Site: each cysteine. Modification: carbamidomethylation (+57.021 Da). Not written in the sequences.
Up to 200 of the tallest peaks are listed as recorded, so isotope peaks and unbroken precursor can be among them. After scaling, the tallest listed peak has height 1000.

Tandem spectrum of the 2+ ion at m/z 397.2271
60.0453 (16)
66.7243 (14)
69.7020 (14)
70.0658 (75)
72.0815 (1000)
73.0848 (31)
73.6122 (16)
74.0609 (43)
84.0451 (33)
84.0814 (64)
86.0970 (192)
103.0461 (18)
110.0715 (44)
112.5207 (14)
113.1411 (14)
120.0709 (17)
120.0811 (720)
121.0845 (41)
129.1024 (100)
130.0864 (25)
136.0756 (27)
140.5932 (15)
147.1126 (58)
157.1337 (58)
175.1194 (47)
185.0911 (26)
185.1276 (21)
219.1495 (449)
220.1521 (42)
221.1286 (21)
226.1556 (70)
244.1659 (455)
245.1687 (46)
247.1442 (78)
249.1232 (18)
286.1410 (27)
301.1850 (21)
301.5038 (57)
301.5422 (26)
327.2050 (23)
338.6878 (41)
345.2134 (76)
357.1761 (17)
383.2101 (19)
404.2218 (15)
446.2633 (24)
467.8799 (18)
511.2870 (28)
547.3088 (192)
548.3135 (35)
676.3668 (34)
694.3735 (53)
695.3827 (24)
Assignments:
70.0658 imm P
72.0815 imm V
73.0848 imm V iso1
74.0609 imm T
84.0814 imm K-NH3
120.0811 imm F
121.0845 imm F iso1
129.1024 y1-H2O
130.0864 y1-NH3
147.1126 y1
219.1495 a2
220.1521 a2 iso1
221.1286 internal FT-CO
226.1556 y2-H2O
244.1659 y2
245.1687 y2 iso1
247.1442 b2
249.1232 internal FT
327.2050 y3-H2O
338.6878 y6-H2O^2+
345.2134 y3
446.2633 y4
547.3088 y5
548.3135 y5 iso1
676.3668 y6-H2O
694.3735 y6
695.3827 y6 iso1
Shortlist:
* VFTTTPK (confidence 99%)
PTMs: none | Monoisotopic mass: 792.4382 Da | Mass error: +1.9 ppm | Cleavages seen: 6 of 6 | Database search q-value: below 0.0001 | Source protein: Small ribosomal subunit protein uS12 (rpsL, A0ABY6ICX0) | Organism: Streptomyces peucetius | Residues whose order the peaks leave open: none

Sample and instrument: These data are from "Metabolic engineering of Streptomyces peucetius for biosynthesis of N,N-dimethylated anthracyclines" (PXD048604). Sample: Streptomyces peucetius subsp. caesius. Proteolysis: trypsin. Instrument = Q Exactive HF; fragmentation = HCD.